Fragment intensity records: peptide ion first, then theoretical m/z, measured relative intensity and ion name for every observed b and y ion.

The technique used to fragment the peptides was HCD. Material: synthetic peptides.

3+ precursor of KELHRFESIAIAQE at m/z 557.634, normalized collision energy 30
> 148.060 0.270 [y1]
> 276.119 0.070 [y2]
> 347.156 0.030 [y3]
> 514.270 0.040 [b8 2+]
> 570.812 0.120 [b9 2+]
> 606.330 1.000 [b10 2+]
> 662.872 0.610 [b11 2+]
> 698.391 0.330 [b12 2+]
> 762.420 0.070 [b13 2+]
> 1211.653 0.030 [b10]

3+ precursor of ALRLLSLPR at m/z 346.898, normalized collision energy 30
> 136.589 0.130 [y2 2+]
> 171.118 0.110 [b3 2+]
> 175.119 0.470 [y1]
> 272.172 1.000 [y2]
> 341.230 0.370 [b3]
> 385.256 0.160 [y3]
> 427.782 0.300 [y7 2+]
> 454.314 0.290 [b4]
> 472.288 1.000 [y4]
> 484.324 0.340 [y8 2+]
> 567.398 0.160 [b5]
> 585.372 0.090 [y5]
> 654.430 0.360 [b6]

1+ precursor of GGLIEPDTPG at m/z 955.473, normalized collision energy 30
> 173.092 0.620 [y2]
> 228.134 0.370 [b3]
> 274.140 0.350 [y3]
> 341.218 0.160 [b4]
> 470.261 0.110 [b5]
> 486.219 1.000 [y5]
> 615.262 0.100 [y6]
> 783.388 0.210 [b8]

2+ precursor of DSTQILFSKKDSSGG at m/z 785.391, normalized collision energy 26
> 133.061 0.030 [y2]
> 203.066 0.120 [b2]
> 220.093 0.050 [y3]
> 304.114 0.060 [b3]
> 307.125 0.030 [y4]
> 422.152 0.040 [y5]
> 432.173 0.710 [b4]
> 513.267 0.060 [y10 2+]
> 545.257 0.650 [b5]
> 550.247 0.280 [y6]
> 569.809 0.100 [y11 2+]
> 632.333 0.120 [b11 2+]
> 633.838 0.190 [y12 2+]
> 658.341 0.270 [b6]
> 675.849 0.140 [b12 2+]
> 678.342 0.220 [y7]
> 684.362 0.340 [y13 2+]
> 719.365 0.180 [b13 2+]
> 727.878 0.550 [y14 2+]
> 747.875 0.060 [b14 2+]
> 765.374 0.650 [y8]
> 805.409 0.100 [b7]
> 912.442 0.920 [y9]
> 1025.526 1.000 [y10]
> 1138.610 0.340 [y11]
> 1148.631 0.050 [b10]
> 1263.658 0.040 [b11]
> 1266.669 0.070 [y12]